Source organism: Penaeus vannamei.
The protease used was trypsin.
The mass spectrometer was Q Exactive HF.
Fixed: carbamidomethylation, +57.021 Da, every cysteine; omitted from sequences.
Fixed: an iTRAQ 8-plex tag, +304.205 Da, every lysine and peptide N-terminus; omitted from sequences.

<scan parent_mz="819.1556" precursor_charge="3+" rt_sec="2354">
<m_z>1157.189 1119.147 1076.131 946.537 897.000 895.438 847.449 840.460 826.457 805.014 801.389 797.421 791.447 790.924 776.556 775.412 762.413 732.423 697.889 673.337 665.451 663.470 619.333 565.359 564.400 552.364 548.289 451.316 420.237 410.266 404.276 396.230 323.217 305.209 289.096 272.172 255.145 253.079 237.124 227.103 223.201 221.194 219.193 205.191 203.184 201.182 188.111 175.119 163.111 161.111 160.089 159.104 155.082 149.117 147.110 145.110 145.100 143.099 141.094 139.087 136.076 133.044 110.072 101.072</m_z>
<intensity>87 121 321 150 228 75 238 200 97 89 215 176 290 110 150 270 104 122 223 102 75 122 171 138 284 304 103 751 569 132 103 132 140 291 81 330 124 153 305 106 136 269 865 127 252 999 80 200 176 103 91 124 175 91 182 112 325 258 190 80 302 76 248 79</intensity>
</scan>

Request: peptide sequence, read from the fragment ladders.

Neutral mass 2454.445 Da (precursor m/z 819.1556, 3+).

For the y series, read from the C-terminus and start from water plus a proton (19.018):
y1 451.316: +432.298 = K(+304.21)
y2 564.400: +113.084 = L/I
y3 663.470: +99.070 = V
y4 776.556: +113.086 = L/I
Mass difference, last y ion to MH+: 1678.90 = unidentified residues

The b ladder begins at 1.007 (a proton) and is read from the N-terminus:
b1 420.237: +419.230 = D with the terminal +304.21
b2 548.289: +128.052 = Q
b3 619.333: +71.044 = A
b4 732.423: +113.090 = L/I
b5 847.449: +115.026 = D

Joining the ladders at b 847.449 and y 776.556: 832.45 = unidentified residues

Sequence with mass gaps: DQALD{832.45}LVLK. Read L as L or I.

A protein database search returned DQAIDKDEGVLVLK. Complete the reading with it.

K[iTRAQ8plex]DEGV accounts for the 832.45 gap (calc. 832.460).
The peptide's calculated mass is 2454.446 Da.

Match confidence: 0.99
Annotated peaks: y1 = 451.316, b1 = 420.237, y2 = 564.400, b5 = 847.449, b11^2 = 897.000, b7^2 = 697.889, b10^2 = 840.460, b3 = 619.333, b12^2 = 946.537, y4 = 776.556, y3 = 663.470, b4 = 732.423, b9^2 = 790.924, b8^2 = 762.413, b2 = 548.289, y9^2 = 805.014, immonium Q = 101.072